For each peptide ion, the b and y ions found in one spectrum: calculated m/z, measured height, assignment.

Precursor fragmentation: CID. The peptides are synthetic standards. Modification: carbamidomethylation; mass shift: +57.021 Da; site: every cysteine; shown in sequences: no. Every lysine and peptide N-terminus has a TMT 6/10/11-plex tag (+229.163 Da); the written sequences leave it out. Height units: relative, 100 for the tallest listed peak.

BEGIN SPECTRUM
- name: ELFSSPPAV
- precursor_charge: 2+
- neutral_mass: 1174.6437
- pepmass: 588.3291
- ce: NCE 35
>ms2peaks
286.1761 [5] "y3"
383.2289 [90] "y4"
470.2609 [11] "y5"
472.2969 [3] "b2"
557.2930 [8] "y6"
619.3653 [6] "b3"
704.3614 [2] "y7"
706.3973 [13] "b4"
793.4293 [100] "b5"
817.4454 [1] "y8"
890.4821 [3] "b6"
1058.5720 [2] "b8"
END SPECTRUM

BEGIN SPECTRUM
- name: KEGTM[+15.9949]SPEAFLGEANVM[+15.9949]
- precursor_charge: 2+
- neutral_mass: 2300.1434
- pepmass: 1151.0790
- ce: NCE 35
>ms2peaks
379.1646 [2] "y3"
450.2017 [4] "y4"
587.4281 [10] "b1"
636.2657 [12] "y6"
667.8550 [10] "b8++"
703.3735 [14] "b9++"
716.4707 [12] "b2"
749.3498 [6] "y7"
773.4922 [2] "b3"
776.9077 [33] "b10++"
833.4498 [35] "b11++"
861.9604 [12] "b12++"
874.5399 [6] "b4"
896.4182 [6] "y8"
926.4818 [63] "b13++"
962.0003 [51] "b14++"
967.4553 [4] "y9"
1019.0218 [82] "b15++"
1021.5753 [12] "b5"
1068.5560 [100] "b16++"
1096.4979 [4] "y10"
1108.6073 [16] "b6"
1193.5507 [6] "y11"
1280.5828 [4] "y12"
1334.7026 [18] "b8"
1405.7397 [18] "b9"
1552.8081 [22] "b10"
1585.6873 [2] "y15"
1665.8922 [27] "b11"
1722.9137 [4] "b12"
1851.9563 [8] "b13"
1922.9934 [6] "b14"
END SPECTRUM

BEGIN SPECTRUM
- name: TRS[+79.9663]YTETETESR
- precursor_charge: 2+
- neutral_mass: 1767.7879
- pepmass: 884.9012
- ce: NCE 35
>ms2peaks
262.1510 [61] "y2"
331.2179 [13] "b1"
391.1936 [10] "y3"
426.1907 [9] "y7++"
487.3190 [44] "b2"
492.2412 [61] "y4"
524.2391 [8] "b6++"
558.2462 [6] "y9++"
574.7629 [7] "b7++"
621.2839 [35] "y5"
639.2842 [4] "b8++"
641.7454 [9] "y10++"
689.8081 [13] "b9++"
719.7960 [39] "y11++"
722.3315 [100] "y6"
754.3294 [23] "b10++"
797.8454 [63] "b11++"
817.3807 [10] "b4"
851.3741 [44] "y7"
918.4283 [3] "b5"
952.4218 [27] "y8"
1047.4709 [41] "b6"
1115.4851 [38] "y9"
1148.5187 [4] "b7"
1277.5613 [38] "b8"
1282.4835 [33] "y10"
1378.6089 [2] "b9"
1438.5846 [3] "y11"
1507.6515 [53] "b10"
1594.6835 [5] "b11"
END SPECTRUM

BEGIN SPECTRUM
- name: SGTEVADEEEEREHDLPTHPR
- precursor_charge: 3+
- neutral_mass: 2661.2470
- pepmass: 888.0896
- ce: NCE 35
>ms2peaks
272.1717 [2] "y2"
317.2022 [1] "b1"
374.2237 [1] "b2"
475.2714 [2] "b3"
604.3140 [9] "b4"
607.3311 [8] "y5"
629.3260 [8] "y10++"
693.8473 [13] "y11++"
703.3824 [7] "b5"
720.4152 [97] "y6"
758.3686 [4] "y12++"
774.4195 [5] "b6"
781.3626 [7] "b12++"
822.8899 [3] "y13++"
835.4421 [4] "y7"
845.8839 [13] "b13++"
889.4465 [3] "b7"
914.4133 [5] "b14++"
971.9268 [86] "b15++"
972.5010 [100] "y8"
980.4432 [1] "y16++"
1018.4890 [4] "b8"
1028.4689 [9] "b16++"
1029.9774 [3] "y17++"
1094.4987 [2] "y18++"
1101.5436 [2] "y9"
1127.5190 [2] "b18++"
1147.5316 [4] "b9"
1173.5333 [3] "y20++"
1196.0486 [3] "b19++"
1244.5750 [3] "b20++"
1276.5742 [7] "b10"
1405.6168 [4] "b11"
END SPECTRUM

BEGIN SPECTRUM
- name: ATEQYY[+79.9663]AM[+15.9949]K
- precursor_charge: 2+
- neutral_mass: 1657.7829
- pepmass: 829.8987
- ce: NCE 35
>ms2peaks
301.2073 [37] "b1"
376.2757 [44] "y1"
402.2550 [26] "b2"
500.7242 [2] "y5++"
523.3112 [8] "y2"
531.2976 [82] "b3"
594.3483 [15] "y3"
629.2748 [2] "y7++"
659.3562 [53] "b4"
679.7987 [4] "y8++"
822.4195 [100] "b5"
837.3779 [8] "y4"
1000.4412 [30] "y5"
1065.4492 [15] "b6"
1128.4998 [4] "y6"
1136.4863 [14] "b7"
1257.5424 [5] "y7"
1283.5217 [16] "b8"
1358.5901 [17] "y8"
END SPECTRUM

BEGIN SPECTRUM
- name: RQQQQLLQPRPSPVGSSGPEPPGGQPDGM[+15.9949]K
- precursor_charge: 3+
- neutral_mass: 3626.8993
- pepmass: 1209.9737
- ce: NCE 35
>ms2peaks
517.7606 [2] "y8++"
580.3326 [10] "y3"
1087.6033 [2] "b18++"
1136.1296 [7] "b19++"
1228.6194 [12] "y10"
1252.7323 [2] "b8"
1418.7544 [7] "b25++"
1524.7943 [100] "b27++"
END SPECTRUM

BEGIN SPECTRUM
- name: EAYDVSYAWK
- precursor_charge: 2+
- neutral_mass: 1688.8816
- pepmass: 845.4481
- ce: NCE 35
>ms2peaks
359.2128 [15] "b1"
376.2757 [27] "y1"
430.2499 [12] "b2"
562.3550 [26] "y2"
593.3132 [12] "b3"
633.3922 [25] "y3"
708.3402 [100] "b4"
796.4555 [19] "y4"
807.4086 [27] "b5"
883.4875 [32] "y5"
894.4406 [13] "b6"
982.5559 [62] "y6"
1057.5039 [12] "b7"
1097.5829 [19] "y7"
1128.5410 [22] "b8"
1260.6462 [12] "y8"
1314.6204 [10] "b9"
1331.6833 [16] "y9"
END SPECTRUM

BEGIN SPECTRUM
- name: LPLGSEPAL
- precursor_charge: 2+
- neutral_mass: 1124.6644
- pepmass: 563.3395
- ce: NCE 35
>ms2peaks
203.1390 [1] "y2"
300.1918 [56] "y3"
343.2543 [6] "b1"
429.2344 [4] "y4"
440.3070 [2] "b2"
553.3911 [3] "b3"
573.2878 [1] "y6"
610.4125 [2] "b4"
697.4446 [5] "b5"
783.4247 [7] "y8"
826.4872 [100] "b6"
994.5771 [4] "b8"
END SPECTRUM